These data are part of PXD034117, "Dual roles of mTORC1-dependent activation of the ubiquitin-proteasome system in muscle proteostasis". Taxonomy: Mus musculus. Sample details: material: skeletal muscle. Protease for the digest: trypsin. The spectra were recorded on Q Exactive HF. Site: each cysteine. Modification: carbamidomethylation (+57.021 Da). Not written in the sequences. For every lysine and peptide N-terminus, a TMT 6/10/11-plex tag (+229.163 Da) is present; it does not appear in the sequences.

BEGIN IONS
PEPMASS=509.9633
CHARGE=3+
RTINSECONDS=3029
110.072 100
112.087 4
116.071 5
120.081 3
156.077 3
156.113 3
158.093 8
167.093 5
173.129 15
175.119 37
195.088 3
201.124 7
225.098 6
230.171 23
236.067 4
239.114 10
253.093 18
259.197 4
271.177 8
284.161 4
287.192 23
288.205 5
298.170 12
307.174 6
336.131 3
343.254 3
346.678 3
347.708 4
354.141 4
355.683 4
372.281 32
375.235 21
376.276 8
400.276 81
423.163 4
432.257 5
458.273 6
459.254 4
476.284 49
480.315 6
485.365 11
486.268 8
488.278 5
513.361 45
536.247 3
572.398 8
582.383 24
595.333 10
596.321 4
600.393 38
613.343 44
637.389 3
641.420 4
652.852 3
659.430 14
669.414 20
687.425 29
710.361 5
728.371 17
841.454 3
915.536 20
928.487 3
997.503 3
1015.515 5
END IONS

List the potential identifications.
1) GLLSSLDHTSIR | 99%

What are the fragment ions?
mz,ion
175.119,y1
288.205,y2
375.235,y3
476.284,y4
613.343,y5
307.174,y5 2+
728.371,y6
841.454,y7
928.487,y8
1015.515,y9
287.192,b1
400.276,b2
513.361,b3
600.393,b4
687.425,b5
915.536,b7
158.093,y1-NH3
271.177,y2-NH3
458.273,y4-H2O
459.254,y4-NH3
595.333,y5-H2O
596.321,y5-NH3
298.170,y5-H2O 2+
710.361,y6-H2O
355.683,y6-H2O 2+
997.503,y9-H2O
582.383,b4-H2O
669.414,b5-H2O
259.197,a1
372.281,a2
485.365,a3
572.398,a4
659.430,a5
173.129,int LS-CO
201.124,int LS
225.098,int DH-CO
239.114,int HT
253.093,int DH
336.131,int DHT-H2O
354.141,int DHT
110.072,Imm-H
112.087,Imm-R-NH3
230.171,cleaved tag

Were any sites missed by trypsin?
No missed sites.

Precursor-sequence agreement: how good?
Theory gives m/z 509.9613; the error is then +4.0 ppm.

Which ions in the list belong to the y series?
y1, y2, y3, y4, y5, y6, y7, y8 and y9.

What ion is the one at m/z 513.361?
m/z 513.361: b3, the first 3 residues (GLL), charge 1+.